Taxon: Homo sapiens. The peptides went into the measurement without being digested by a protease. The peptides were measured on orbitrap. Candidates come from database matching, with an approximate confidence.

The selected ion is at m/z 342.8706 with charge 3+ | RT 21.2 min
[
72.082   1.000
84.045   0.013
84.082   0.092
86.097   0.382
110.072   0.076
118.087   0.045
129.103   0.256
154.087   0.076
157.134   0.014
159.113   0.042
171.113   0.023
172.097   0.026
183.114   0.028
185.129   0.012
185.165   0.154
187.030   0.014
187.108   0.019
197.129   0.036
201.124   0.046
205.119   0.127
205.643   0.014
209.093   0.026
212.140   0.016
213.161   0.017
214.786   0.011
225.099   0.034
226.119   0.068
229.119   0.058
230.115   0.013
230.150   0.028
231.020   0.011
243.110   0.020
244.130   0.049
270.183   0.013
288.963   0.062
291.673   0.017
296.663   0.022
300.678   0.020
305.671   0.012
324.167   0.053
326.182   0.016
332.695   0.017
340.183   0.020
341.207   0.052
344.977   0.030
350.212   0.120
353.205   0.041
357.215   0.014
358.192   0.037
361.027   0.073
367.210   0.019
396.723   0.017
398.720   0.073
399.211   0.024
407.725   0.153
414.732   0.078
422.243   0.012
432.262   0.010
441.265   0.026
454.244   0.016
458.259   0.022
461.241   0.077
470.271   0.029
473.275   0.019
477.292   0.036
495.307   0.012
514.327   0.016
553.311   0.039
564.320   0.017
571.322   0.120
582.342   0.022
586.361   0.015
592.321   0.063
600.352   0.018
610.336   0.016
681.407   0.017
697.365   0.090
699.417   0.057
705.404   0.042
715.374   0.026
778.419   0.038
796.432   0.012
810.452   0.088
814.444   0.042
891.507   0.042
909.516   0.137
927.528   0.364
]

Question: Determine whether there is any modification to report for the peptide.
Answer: No modification to report.

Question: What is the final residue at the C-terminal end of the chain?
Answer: Valine, i.e. V.

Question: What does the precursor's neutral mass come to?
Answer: (m/z − 1.00728) × 3 = 1025.590 Da.

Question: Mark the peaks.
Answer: 118.087 -> y1, 205.119 -> y2, 470.271 -> y4, 571.322 -> y5, 699.417 -> y6, 350.212 -> y6++, 814.444 -> y7, 407.725 -> y7++, 927.528 -> y8, 213.161 -> b2, 909.516 -> b8, 187.108 -> y2-H2O, 324.167 -> y3-H2O, 553.311 -> y5-H2O, 681.407 -> y6-H2O, 341.207 -> y6-H2O++, 796.432 -> y7-H2O, 398.720 -> y7-H2O++, 399.211 -> y7-NH3++, 891.507 -> b8-H2O, 185.165 -> a2, 201.124 -> internal LD-CO, 212.140 -> internal KT-H2O, 225.099 -> internal HS, 229.119 -> internal LD, 230.150 -> internal KT, 244.130 -> internal DK, 357.215 -> internal LDK, 367.210 -> internal TKH, 454.244 -> internal TKHS, 458.259 -> internal LDKT, 473.275 -> internal DKTK, 495.307 -> internal KTKH, 72.082 -> V immonium, 84.082 -> K-NH3 immonium, 86.097 -> L/I immonium, 110.072 -> H immonium

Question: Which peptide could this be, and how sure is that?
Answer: VLDKTKHSV
Chance of being right: 99%

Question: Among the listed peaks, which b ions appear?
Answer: b2 and b8.

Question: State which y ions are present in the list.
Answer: y1, y2, y4, y5, y6, y7 and y8.